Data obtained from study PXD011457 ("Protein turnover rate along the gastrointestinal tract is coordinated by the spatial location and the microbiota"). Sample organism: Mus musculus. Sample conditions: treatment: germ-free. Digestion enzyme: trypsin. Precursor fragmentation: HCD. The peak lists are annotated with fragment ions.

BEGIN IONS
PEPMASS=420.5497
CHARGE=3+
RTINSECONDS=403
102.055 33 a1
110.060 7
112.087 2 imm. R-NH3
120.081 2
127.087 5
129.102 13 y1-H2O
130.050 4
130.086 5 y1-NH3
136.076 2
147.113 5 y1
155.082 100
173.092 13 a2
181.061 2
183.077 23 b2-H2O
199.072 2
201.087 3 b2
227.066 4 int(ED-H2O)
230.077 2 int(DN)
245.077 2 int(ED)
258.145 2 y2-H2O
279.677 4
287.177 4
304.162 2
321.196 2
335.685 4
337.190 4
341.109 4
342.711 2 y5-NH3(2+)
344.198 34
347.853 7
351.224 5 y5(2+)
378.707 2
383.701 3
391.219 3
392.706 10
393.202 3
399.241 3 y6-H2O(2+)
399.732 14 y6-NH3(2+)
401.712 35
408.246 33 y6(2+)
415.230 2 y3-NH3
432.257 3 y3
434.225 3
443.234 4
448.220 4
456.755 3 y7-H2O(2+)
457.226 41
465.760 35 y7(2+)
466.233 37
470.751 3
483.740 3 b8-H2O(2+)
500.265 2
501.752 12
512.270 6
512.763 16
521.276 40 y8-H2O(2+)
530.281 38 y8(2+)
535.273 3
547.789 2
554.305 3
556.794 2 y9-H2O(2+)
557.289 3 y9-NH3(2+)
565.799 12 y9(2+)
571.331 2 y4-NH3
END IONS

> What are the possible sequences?
* EAEDNLRREK 0.99

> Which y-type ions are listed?
y1, y3, y5, y6, y7, y8 and y9.